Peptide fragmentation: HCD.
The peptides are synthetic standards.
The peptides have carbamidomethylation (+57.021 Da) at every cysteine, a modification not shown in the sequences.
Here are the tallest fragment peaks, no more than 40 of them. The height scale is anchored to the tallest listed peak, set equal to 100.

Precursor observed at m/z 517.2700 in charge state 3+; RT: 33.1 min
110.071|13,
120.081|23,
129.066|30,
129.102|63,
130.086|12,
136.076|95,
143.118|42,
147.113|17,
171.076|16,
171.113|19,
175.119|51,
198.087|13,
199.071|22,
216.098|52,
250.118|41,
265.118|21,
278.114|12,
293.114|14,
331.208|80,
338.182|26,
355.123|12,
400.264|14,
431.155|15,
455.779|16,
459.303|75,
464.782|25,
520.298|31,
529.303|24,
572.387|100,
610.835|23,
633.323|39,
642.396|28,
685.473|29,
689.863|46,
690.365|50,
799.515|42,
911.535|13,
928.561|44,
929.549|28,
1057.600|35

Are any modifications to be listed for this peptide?
No, there is none to report.

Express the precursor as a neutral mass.
Using (m/z − 1.00728) × 3, the mass is 1548.788 Da.

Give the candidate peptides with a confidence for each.
TNNYEENILKGVR
Certainty: 99%
Runners-up: -

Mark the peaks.
mz,ion
136.08,imm(Y)
175.12,y1
198.09,b2-18
199.07,b2-17
216.10,b2
250.12,internal-NY-28
265.12,internal-YE-28
278.11,internal-NY
293.11,internal-YE
331.21,y3
400.26,y7^2+
455.78,y8-18^2+
459.30,y4
464.78,y8^2+
520.30,y9-18^2+
529.30,y9^2+
572.39,y5
610.84,y10^2+
685.47,y6
799.52,y7
911.54,y8-17
928.56,y8
1057.60,y9